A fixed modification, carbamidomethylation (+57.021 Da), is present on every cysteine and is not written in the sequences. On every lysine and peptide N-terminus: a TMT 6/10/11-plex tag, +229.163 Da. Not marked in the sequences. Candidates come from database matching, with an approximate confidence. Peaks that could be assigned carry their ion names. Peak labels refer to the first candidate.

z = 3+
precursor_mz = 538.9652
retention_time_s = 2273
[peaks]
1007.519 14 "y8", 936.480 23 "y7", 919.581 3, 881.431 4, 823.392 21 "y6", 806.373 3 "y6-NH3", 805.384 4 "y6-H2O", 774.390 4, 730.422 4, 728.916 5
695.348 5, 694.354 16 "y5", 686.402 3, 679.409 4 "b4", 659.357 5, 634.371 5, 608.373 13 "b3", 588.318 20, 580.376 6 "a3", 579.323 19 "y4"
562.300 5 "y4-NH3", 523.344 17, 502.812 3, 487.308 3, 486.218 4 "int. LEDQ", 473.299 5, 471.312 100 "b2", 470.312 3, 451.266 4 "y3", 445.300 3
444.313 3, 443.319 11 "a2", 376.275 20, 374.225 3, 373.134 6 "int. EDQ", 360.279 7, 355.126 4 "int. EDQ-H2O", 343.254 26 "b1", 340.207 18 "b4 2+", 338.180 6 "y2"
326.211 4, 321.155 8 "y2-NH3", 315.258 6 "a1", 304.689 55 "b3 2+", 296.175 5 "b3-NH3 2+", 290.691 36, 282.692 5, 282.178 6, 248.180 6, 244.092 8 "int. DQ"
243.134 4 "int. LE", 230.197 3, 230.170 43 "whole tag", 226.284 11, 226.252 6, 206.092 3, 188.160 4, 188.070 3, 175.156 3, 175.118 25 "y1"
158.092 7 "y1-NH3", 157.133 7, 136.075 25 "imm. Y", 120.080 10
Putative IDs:
  LQHALEDQIYR | 99%
Formula: C69[13C]4H116N19[15N]O21
Calculated monoisotopic mass: 1613.8728 Da
Mass error: +0.6 ppm
Matched intensity: 68%
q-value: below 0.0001
From protein: Nonsense-mediated mRNA decay factor SMG8 (SMG8, Q8ND04)
Residues: 300-310
Order taken from the database: none

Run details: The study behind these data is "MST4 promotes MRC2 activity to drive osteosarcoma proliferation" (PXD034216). This sample is of Homo sapiens origin. Experimental condition: strain: SaOS-2; material: osteosarcoma cells; tmt mix: MST4 overexpression and empty vector control, three replicates each. Protease used: trypsin. Measured on Orbitrap Fusion (HCD).